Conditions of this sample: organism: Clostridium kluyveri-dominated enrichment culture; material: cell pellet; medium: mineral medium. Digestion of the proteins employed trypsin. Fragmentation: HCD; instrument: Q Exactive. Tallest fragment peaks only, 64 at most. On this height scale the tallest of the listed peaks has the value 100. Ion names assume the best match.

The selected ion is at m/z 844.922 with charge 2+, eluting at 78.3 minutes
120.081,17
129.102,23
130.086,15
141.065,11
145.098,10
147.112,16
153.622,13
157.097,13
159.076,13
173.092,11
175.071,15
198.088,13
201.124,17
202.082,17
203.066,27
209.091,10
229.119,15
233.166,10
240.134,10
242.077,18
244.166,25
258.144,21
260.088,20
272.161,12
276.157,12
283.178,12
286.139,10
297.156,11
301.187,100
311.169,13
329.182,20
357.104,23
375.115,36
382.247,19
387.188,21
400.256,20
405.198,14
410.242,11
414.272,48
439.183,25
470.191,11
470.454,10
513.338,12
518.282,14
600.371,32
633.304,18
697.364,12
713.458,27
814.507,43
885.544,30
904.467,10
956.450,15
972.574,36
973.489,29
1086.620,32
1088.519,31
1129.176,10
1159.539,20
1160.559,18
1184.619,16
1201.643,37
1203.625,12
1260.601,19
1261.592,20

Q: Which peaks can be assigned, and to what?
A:
y_1 +K	147.112
y_2 +P	244.166
y_3 +G	301.187
y_4 +I	414.272
y_5 +V	513.338
y_6 +S	600.371
y_7 +L	713.458
y_8 +T	814.507
y_9 +A	885.544
y_10 +S	972.574
y_11 +N	1086.620
y_12 +D	1201.643
b_2 +N(+0.98)S	203.066
b_3 +G	260.088
b_4 +D	375.115
y_1-H2O	129.102
y_1-NH3	130.086
y_3-H2O	283.178
y_12-NH3	1184.619
b_3-H2O	242.077
b_4-H2O	357.104
b_5-H2O	470.191
a_2	175.071
int(SA-H2O)	141.065
int(AT-CO)	145.098
int(SA)	159.076
int(AT)	173.092
int(LS)	201.124
int(NS)	202.082
int(DL)	229.119
int(GDL)	286.139

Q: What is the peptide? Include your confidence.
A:
1. N(+0.98)SGDLDNSATLSVIGPK [98%]